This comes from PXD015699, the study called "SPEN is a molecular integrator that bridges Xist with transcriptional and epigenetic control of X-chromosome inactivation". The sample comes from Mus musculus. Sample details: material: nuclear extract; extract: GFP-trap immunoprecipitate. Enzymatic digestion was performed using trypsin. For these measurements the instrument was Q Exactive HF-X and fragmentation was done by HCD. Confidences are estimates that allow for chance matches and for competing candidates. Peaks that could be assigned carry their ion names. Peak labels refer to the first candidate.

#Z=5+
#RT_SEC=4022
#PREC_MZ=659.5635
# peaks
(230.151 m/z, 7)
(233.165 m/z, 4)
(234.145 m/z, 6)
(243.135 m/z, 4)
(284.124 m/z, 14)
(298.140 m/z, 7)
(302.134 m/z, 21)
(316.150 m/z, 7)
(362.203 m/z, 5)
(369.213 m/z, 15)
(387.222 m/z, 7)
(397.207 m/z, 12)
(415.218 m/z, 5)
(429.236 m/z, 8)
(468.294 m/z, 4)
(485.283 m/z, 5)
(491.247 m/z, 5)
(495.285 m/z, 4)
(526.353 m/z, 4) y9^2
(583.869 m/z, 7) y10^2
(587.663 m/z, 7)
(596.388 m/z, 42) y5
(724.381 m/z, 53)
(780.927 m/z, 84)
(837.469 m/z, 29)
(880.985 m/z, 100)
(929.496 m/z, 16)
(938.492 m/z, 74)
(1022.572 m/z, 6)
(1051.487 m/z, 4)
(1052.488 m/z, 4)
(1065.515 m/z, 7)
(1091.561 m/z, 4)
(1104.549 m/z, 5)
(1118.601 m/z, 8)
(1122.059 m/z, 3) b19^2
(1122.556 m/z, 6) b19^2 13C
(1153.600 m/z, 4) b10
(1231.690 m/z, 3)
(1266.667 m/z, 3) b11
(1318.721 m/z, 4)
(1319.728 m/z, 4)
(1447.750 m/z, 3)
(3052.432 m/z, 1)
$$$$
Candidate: IGILHENFQTLKVEDNFEDIITKPPVRK
Probability correct: 60%
Measured neutral mass: 3292.781 Da
Probably mixed in: VDSLLESLEKIEKEQSK/3 at m/z 659.02, with y2 234.145 | b3 302.134 | y3 362.203 | b4 415.218 | y4 491.247 | y9 1118.601 | y10 1231.690 | y11 1318.721